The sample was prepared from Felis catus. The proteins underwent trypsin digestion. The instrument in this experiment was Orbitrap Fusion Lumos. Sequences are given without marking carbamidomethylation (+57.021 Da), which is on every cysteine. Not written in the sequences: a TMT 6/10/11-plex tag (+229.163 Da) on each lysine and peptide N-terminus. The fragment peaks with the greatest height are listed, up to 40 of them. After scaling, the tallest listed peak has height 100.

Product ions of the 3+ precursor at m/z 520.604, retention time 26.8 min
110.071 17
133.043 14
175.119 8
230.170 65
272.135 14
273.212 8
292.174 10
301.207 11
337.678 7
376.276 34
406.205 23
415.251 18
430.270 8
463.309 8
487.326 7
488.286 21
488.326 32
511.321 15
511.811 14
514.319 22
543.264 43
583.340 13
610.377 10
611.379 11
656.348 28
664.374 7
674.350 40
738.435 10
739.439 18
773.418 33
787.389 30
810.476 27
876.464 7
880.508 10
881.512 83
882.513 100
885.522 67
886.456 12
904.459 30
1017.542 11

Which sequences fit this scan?
GQVCVMIHSGSR
Reliability: firm

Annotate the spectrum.
m/z 110.071: immonium H
m/z 133.043: immonium C(cam)
m/z 175.119: y1
m/z 230.170: intact tag
m/z 272.135: y5 2+
m/z 406.205: y4
m/z 415.251: b2
m/z 514.319: b3
m/z 543.264: y5
m/z 656.348: y6
m/z 674.350: b4
m/z 773.418: b5
m/z 787.389: y7
m/z 876.464: a6
m/z 886.456: y8
m/z 904.459: b6
m/z 1017.542: b7